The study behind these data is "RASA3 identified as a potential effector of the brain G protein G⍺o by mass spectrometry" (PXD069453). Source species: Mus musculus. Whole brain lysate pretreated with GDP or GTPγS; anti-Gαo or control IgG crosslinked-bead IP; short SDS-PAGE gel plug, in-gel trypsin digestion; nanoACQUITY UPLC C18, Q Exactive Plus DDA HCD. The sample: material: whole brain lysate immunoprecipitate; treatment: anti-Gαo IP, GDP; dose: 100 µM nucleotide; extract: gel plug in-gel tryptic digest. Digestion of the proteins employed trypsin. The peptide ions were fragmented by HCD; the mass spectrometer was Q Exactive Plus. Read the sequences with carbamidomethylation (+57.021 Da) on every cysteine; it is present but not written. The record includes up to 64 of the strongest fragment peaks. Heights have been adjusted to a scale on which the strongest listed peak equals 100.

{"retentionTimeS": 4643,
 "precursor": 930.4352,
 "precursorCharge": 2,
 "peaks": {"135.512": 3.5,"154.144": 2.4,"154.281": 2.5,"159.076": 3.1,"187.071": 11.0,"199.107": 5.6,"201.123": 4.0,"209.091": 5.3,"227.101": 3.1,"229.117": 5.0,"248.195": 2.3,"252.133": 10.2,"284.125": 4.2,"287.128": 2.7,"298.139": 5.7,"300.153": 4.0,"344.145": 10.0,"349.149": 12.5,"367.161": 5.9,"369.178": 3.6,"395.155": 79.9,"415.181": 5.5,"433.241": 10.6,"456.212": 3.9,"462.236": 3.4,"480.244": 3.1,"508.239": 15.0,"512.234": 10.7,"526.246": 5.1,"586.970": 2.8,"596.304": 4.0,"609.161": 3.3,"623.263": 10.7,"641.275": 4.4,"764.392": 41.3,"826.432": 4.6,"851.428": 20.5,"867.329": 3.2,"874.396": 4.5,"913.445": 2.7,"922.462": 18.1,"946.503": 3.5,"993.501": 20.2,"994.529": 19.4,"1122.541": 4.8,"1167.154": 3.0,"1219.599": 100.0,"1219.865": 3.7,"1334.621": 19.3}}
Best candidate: EPADLDPEAASPAYSQAK
Match confidence: high
Molecular formula: C80H122N20O31; Theoretical neutral mass: 1858.8585 Da; Cleavages seen: 11 of 17; Source protein: Isoform 6 of Unconventional myosin-XVIIIa (Myo18a, Q9JMH9-6); Organism: Mus musculus
Marked peaks: 1219.599: y12, 395.155: b4-H2O, 764.392: y7, 851.428: y8, 993.501: y10, 1334.621: y13, 922.462: y9, 508.239: b5-H2O, 187.071: internal AD, 512.234: internal PADLD, 623.263: b6-H2O, 433.241: y4, 344.145: internal DLD, 298.139: b3, 199.107: a2, 415.181: internal ADLD, 209.091: b2-H2O, 526.246: b5, 229.117: internal DL, 1122.541: y11, 641.275: b6, 284.125: internal PAD, 596.304: y5, 300.153: internal ADL, 201.123: y2-NH3, 456.212: internal PEAAS, 369.178: internal PEAA, 227.101: b2, 159.076: internal AS